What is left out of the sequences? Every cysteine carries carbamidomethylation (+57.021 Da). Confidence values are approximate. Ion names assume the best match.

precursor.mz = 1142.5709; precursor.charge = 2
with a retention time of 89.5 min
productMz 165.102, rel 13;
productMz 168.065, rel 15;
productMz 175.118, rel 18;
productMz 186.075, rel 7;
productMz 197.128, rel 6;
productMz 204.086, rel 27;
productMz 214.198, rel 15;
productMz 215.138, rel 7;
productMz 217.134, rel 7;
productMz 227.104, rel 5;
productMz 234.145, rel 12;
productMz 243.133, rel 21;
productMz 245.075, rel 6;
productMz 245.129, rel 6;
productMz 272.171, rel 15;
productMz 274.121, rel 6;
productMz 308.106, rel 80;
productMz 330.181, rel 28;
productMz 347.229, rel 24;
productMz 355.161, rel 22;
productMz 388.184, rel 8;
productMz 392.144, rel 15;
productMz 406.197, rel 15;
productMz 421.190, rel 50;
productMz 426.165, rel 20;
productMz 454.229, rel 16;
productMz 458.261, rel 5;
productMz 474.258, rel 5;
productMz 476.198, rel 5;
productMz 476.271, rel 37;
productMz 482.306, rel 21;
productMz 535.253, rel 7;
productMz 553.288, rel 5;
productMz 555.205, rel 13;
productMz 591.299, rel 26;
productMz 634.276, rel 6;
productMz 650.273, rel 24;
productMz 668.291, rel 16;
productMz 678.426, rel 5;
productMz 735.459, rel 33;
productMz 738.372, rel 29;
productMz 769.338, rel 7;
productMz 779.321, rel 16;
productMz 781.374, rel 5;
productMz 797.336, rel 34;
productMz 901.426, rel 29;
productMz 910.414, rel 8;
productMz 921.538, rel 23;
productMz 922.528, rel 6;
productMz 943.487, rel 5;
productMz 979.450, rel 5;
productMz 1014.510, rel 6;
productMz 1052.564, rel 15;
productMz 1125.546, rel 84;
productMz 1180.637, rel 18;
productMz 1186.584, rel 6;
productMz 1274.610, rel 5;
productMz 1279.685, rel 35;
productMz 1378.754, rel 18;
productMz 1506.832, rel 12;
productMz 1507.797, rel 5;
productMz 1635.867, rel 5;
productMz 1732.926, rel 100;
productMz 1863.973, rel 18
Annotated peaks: {"y_15": 1732.926, "b_2": 308.106, "b_3": 421.190, "y_11": 1279.685, "y_7": 735.459, "y_8": 921.538, "internal PEQ": 355.161, "y_4": 482.306, "y_12": 1378.754, "y_16": 1863.973, "y_1": 175.118, "y_10": 1180.637, "internal PEQV": 454.229, "y_9": 1052.564, "y_2": 272.171, "y_13": 1506.832, "y_14": 1635.867, "y_6": 678.426}
ID: FCIMPEQVVQMWGPVPLPR (prob. 99%)
Precursor error: -4.1 ppm; Intensity explained: 43%; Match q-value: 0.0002; From protein: Uncharacterized protein (DPMN_005099, A0A9D4RTK6); Residues the ladder does not order: F1-C2, P14-V15, P16-L17

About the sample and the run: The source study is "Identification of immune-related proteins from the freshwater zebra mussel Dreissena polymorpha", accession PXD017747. The origin of the sample is Dreissena polymorpha. Digestion was done with trypsin. What were the spectra measured on? Q Exactive HF.